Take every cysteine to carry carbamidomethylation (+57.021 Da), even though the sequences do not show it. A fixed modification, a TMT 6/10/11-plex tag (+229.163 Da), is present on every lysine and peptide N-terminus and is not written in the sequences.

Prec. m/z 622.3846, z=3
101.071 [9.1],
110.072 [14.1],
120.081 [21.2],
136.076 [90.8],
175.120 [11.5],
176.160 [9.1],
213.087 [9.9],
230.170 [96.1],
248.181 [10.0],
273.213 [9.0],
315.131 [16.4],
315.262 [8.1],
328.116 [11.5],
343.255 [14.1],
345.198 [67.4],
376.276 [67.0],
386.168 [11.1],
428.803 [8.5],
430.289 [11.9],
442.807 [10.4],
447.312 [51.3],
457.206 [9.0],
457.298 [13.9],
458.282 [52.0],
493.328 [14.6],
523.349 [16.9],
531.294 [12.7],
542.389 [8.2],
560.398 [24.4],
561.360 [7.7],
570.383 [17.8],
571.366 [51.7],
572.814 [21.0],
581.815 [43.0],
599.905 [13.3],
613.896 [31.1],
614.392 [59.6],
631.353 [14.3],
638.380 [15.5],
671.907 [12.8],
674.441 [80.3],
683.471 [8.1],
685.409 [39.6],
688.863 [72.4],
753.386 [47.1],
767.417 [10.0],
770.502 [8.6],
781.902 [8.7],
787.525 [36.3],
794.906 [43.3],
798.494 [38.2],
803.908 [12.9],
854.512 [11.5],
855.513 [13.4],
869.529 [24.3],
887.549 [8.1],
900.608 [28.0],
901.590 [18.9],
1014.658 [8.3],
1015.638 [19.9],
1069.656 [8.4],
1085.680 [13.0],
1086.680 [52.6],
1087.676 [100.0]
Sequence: KSPLTLEDFK, probability 90%
Modifications: only the fixed ones; Mass error: +2.2 ppm; Bonds covered: 6 of 9; Species: Rattus norvegicus; Neutral mass: 1864.132 Da
Interpreted peaks: immonium F at 120.081; whole tag at 230.170; y1 at 376.276; b4^2+ at 442.807; b5^2+ at 493.328; y2 at 523.349; b7^2+ at 614.392; y9-17^2+ at 631.353; y3 at 638.380; b8^2+ at 671.907; y4 at 767.417

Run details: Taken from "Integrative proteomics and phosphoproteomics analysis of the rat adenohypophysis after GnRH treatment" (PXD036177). Species: Rattus norvegicus. Experimental condition: material: adenohypophysis; multiplexed conditions: negative control and GnRH (gonadorelin) treated. Proteins were cut into peptides with trypsin. Instrument: Q Exactive HF, HCD.